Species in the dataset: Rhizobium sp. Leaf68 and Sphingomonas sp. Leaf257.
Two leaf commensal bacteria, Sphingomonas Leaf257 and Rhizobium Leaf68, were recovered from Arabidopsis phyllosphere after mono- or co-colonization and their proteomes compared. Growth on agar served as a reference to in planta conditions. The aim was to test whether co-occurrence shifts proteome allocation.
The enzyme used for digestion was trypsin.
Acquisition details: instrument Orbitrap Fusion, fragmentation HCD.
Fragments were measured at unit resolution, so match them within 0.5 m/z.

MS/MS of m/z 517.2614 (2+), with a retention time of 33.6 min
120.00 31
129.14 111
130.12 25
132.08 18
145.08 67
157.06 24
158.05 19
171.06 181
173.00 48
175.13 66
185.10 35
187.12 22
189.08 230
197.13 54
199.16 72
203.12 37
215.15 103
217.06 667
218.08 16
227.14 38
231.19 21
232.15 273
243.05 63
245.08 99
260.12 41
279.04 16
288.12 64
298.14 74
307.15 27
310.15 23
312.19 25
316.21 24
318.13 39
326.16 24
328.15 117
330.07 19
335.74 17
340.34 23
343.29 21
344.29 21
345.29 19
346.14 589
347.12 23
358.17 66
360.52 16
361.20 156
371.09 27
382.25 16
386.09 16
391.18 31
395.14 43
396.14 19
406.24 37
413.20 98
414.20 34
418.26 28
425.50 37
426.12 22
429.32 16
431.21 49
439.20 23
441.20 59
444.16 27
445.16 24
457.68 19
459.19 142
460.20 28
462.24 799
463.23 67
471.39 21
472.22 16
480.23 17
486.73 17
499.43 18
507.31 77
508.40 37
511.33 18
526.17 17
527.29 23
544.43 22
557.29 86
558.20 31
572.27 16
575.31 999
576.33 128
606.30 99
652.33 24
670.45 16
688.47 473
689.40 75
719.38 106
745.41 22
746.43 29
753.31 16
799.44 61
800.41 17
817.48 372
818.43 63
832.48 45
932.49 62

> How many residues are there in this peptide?
Residues: 9.

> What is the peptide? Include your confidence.
TDELLTEGR
Certainty: 99%

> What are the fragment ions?
y5 575.31, y4 462.24, b2 217.06, b3 346.14, y6 688.47, y7 817.48, y2 232.15, a2 189.08, y3 361.20, b4 459.19, y5 isotope 576.33, b3-H2O 328.15, y2-NH3 215.15, y5-H2O 557.29, y6 isotope 689.40, b2-H2O 199.16, y4 isotope 463.23, y1 175.13, y7 isotope 818.43, y8 932.49, y7-H2O 799.44, b4-H2O 441.20, a4 431.21, a3 318.13, b4 isotope 460.20, b5 572.27

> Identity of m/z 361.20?
Identity of m/z 361.20: y3 - the last 3 residues (EGR), charge 1+.